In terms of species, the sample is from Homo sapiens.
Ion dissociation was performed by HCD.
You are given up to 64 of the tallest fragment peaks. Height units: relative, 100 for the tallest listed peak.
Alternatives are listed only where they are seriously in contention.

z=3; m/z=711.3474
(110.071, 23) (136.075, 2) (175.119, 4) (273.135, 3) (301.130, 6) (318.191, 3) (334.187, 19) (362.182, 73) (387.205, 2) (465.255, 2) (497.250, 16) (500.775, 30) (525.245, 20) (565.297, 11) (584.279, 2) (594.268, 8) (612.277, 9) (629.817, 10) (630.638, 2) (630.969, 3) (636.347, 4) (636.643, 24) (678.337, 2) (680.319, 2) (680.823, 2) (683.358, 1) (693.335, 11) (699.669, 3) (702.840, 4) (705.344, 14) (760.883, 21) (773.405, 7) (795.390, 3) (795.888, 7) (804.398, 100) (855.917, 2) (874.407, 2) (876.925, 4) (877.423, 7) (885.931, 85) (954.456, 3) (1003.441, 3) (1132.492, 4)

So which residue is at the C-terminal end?
Arginine (R).

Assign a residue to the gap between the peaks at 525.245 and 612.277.
Subtraction gives 87.032, which matches the residue mass of serine (S) (87.032).

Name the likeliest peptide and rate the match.
[-17.0265]-QLHYSVYEEARHGTFVGR, probability 99%

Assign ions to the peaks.
110.071: Imm-H; 136.075: Imm-Y; 175.119: y1; 273.135: internal-HY-28; 301.130: internal-HY; 334.187: a3; 362.182: b3; 387.205: y7(2+); 465.255: y8(2+); 497.250: a4; 500.775: y9(2+); 525.245: b4; 565.297: y10(2+); 584.279: a5; 594.268: b5-18; 612.277: b5; 629.817: y11(2+); 636.347: y6; 636.643: y16(3+); 680.319: b11(2+); 680.823: b11(2+) M+1; 693.335: b6-18; 702.840: y12-17(2+); 705.344: prec-18(3+); 760.883: y13(2+); 773.405: y7; 795.390: y14-18(2+); 795.888: y14-17(2+); 804.398: y14(2+); 874.407: b7; 876.925: y15-18(2+); 877.423: y15-17(2+); 885.931: y15(2+); 954.456: y16(2+); 1132.492: b9